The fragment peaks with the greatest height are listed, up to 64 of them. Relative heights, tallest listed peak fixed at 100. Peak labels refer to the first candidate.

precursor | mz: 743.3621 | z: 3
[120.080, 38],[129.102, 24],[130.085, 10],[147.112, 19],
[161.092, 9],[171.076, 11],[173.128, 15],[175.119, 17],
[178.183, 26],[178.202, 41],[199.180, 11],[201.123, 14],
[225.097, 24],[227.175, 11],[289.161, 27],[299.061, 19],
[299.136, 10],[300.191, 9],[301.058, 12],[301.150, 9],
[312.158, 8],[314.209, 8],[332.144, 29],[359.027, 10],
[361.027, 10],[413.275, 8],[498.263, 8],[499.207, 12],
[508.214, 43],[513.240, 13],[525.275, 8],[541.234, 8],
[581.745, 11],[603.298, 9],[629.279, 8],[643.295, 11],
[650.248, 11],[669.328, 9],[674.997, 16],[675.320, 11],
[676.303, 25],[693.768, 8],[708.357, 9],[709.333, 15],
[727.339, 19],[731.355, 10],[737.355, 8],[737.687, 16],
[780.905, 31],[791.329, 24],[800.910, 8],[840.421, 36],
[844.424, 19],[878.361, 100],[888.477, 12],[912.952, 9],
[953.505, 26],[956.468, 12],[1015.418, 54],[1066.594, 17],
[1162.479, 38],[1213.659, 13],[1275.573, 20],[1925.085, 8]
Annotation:
mz,ion
175.12,y(1)
289.16,y(2)
676.30,y(6)
791.33,y(7)
878.36,y(8)
1015.42,y(9)
508.21,y(9)++
1162.48,y(10)
581.75,y(10)++
1275.57,y(11)
800.91,y(14)++
844.42,y(15)++
912.95,y(16)++
956.47,y(17)++
541.23,b(5)
727.34,b(7)
840.42,b(8)
953.51,b(9)
1066.59,b(10)
1213.66,b(11)
499.21,y(9)-H2O++
629.28,y(11)-H2O++
171.08,b(2)-H2O
299.14,b(3)-H2O
709.33,b(7)-H2O
161.09,a(2)
513.24,a(5)
737.36,parent-H2O+++
737.69,parent-NH3+++
199.18,int LI-CO
225.10,int SH
227.18,int LI
300.19,int SVL
413.28,int SVLI
120.08,Imm-F
Likeliest peptide: STQSHSVLILFHSDNSGENR (high)
Elemental formula: C93H146N30O34
Theoretical neutral mass: 2227.0618 Da
Explained intensity: 64%
Cleavages seen: 14 of 19
Peptide ends: one end was not made by the enzyme
Residues the ladder does not order: S1-Q3, N15-E18

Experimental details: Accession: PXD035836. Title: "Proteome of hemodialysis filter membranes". Material from Homo sapiens was analysed. The sample: material: hemodialysis membrane eluate; clinical group: end stage renal disease; treatment: hemodialysis; extract: chaotropic buffer elution; method: Orbitrap Fusion Lumos. Proteins were proteolysed with trypsin. MS/MS fragmentation: HCD.